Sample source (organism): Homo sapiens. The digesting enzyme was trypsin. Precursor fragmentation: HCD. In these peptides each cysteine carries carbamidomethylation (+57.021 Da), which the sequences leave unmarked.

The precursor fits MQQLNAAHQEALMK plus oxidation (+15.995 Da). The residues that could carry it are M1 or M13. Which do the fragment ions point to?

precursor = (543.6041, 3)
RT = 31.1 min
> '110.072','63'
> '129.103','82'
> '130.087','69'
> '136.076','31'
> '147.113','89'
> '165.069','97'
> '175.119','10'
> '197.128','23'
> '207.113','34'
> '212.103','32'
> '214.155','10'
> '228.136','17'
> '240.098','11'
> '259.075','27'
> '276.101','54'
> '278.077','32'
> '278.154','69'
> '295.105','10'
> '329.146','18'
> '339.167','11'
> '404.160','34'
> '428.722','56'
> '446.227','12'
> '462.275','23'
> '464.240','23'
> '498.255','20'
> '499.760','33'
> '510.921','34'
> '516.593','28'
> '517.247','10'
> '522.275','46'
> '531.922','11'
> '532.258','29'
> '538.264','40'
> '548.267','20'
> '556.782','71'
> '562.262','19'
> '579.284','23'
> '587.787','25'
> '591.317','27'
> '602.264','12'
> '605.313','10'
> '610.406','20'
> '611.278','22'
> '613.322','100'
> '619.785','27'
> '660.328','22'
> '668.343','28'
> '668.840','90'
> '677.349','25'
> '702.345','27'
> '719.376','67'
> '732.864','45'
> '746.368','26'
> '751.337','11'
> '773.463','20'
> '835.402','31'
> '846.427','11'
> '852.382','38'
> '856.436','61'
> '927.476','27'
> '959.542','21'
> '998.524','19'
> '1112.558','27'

On the basis of y2 at 278.154, y10^2 at 556.782 and y11^2 at 613.322, the site that fits is M1, not M13. Answer: M1 (M(ox)QQLNAAHQEALMK).

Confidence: confident
Peak annotations:
- 147.113: y1
- 278.154: y2
- 462.275: y4
- 591.317: y5
- 719.376: y6
- 856.436: y7
- 428.722: y7^2
- 927.476: y8
- 464.240: y8^2
- 499.760: y9^2
- 1112.558: y10
- 556.782: y10^2
- 613.322: y11^2
- 677.349: y12^2
- 276.101: b2
- 404.160: b3
- 517.247: b4
- 619.785: b11^2
- 129.103: y1-H2O
- 130.087: y1-NH3
- 702.345: y6-NH3
- 548.267: y10-NH3^2
- 668.343: y12-H2O^2
- 668.840: y12-NH3^2
- 732.864: y13-NH3^2
- 212.103: b2-CH4SO
- 259.075: b2-NH3
- 846.427: b8-CH4SO
- 228.136: LN internal
- 329.146: QEA internal
- 110.072: immonium H